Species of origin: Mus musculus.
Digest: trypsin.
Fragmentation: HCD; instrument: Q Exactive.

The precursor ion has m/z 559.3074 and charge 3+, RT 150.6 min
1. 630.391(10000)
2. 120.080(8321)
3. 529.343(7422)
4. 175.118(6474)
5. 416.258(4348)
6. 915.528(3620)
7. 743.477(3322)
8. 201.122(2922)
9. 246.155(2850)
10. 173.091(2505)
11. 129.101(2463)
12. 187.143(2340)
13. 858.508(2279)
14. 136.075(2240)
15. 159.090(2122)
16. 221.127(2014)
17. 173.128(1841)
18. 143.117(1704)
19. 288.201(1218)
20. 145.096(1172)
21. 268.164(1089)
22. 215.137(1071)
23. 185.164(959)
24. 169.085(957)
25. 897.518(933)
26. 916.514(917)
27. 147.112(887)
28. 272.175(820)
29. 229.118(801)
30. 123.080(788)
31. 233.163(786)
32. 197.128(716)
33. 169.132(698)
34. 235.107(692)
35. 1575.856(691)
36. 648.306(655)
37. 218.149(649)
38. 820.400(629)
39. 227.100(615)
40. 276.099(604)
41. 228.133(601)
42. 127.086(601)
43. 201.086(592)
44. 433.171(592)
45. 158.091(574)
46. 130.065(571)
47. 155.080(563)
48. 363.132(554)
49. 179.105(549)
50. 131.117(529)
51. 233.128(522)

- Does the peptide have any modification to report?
  Yes, as follows: oxidation on M6.

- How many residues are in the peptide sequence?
  Its length is 15 residues.

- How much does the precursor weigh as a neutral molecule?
  In daltons, 1674.900, from (m/z − 1.00728) × 3.

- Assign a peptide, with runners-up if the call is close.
  ATLSQM(+15.99)LGDLTLQLR, probability 0.99

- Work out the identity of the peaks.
  y1	175.118
y2	288.201
y3	416.258
y4	529.343
y5	630.391
y6	743.477
y7	858.508
y8	915.528
b2	173.091
b6	648.306
y1-NH3	158.091
y8-H2O	897.518
b2-H2O	155.080
b3-H2O	268.164
a2	145.096
internal-LS-CO	173.128
internal-TL-CO	187.143
internal-TL-H2O	197.128
internal-LS	201.122
internal-TL	215.137
internal-DL	229.118
internal-QM(+15.99)	276.099
internal-SQM(+15.99)	363.132
internal-M(+15.99)LGD	433.171

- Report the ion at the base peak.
  The peak at m/z 630.391 belongs to y5, i.e. the last 5 residues (TLQLR), charge 1+.

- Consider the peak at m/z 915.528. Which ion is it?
  It is y8 at m/z 915.528: the last 8 residues (GDLTLQLR), charge 1+.